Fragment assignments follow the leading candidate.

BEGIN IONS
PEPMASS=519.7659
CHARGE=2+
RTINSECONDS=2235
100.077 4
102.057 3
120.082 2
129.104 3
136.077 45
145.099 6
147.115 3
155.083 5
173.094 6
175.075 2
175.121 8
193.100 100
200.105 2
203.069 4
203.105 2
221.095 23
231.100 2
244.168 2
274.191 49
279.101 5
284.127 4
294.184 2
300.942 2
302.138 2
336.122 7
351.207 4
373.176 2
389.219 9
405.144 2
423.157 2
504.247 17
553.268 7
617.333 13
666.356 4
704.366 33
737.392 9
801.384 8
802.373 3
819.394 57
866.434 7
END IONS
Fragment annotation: 147.115 is y1, 294.184 is y2, 351.207 is y3, 553.268 is y5, 666.356 is y6, 737.392 is y7, 866.434 is y8, 173.094 is b2, 302.138 is b3, 373.176 is b4, 129.104 is y1-H2O, 155.083 is b2-H2O, 284.127 is b3-H2O, 145.099 is a2, 102.057 is imm(E), 120.082 is imm(F)
Potential peptides: {"ATEALSDGFK": "90%"}
Calculated monoisotopic mass: 1037.5029 Da | Precursor error: +13.8 ppm | Share of listed intensity explained: 15% | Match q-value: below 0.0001 | Protein's organism: Leuconostoc gasicomitatum | Observed mass: 1037.517 Da | Order not shown by the fragments: A1-T2, S6-D7
Likely interfering peptide: GYDSLDDVR/2 at m/z 520.24, with 175.121 is y1, 221.095 is b2, 274.191 is y2, 336.122 is b3, 389.219 is y3, 423.157 is b4, 504.247 is y4, 617.333 is y5, 704.366 is y6, 819.394 is y7

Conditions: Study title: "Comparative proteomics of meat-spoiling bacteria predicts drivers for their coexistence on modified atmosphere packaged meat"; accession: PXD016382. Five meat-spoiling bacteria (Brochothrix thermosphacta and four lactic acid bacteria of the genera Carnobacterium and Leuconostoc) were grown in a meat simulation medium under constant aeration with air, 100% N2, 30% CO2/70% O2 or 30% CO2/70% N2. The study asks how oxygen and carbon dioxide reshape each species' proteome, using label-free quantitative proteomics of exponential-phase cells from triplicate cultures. The sample: material: bacterial cells; medium: meat simulation medium; time: exponential growth phase. Digest: trypsin. The peptide ions were fragmented by HCD; the mass spectrometer was Q Exactive HF-X.